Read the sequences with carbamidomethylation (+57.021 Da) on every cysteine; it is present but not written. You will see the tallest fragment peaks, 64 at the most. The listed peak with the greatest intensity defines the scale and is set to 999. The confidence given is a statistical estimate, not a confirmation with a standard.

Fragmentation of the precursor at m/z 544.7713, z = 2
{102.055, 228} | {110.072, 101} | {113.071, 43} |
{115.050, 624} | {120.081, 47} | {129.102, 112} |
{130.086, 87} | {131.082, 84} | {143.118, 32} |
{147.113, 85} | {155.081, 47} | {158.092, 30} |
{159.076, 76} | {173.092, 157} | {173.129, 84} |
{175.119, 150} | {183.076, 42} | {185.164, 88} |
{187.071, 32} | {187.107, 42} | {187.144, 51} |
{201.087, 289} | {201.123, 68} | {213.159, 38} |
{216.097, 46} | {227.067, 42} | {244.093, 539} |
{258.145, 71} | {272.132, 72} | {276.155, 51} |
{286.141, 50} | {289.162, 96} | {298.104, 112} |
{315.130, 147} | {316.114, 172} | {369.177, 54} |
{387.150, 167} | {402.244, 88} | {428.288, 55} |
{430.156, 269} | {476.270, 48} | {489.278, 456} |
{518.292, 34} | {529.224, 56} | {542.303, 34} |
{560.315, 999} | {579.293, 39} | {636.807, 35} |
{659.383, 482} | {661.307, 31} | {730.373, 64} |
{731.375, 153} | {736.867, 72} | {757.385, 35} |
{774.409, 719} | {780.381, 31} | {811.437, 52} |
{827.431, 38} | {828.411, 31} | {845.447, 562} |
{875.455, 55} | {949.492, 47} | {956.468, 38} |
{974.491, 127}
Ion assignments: 175.119 = y1, 289.162 = y2, 402.244 = y3, 489.278 = y4, 560.315 = y5, 659.383 = y6, 774.409 = y7, 845.447 = y8, 974.491 = y9, 115.050 = b1, 244.093 = b2, 315.130 = b3, 430.156 = b4, 529.224 = b5, 158.092 = y1-NH3, 272.132 = y2-NH3, 542.303 = y5-H2O, 757.385 = y7-NH3, 827.431 = y8-H2O, 216.097 = a2, 131.082 = internal-AS-CO, 159.076 = internal-AS, 173.092 = internal-EA-CO, 173.129 = internal-SL-CO, 183.076 = internal-EA-H2O, 187.071 = internal-AD, 201.087 = internal-EA, 201.123 = internal-SL, 258.145 = internal-VAS, 286.141 = internal-ADV, 298.104 = internal-EAD-H2O, 316.114 = internal-EAD, 102.055 = E immonium
Ranked matches:
#1 (+43.01)-AEADVASLNR, 0.99
Elemental formula: C43H73N15O18; Monoisotopic mass: 1087.5258 Da; Mass error: +2.1 ppm; Residues the ladder does not order: none

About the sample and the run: Organism: Homo sapiens. The sample: fraction: 05. The fragments were produced by HCD.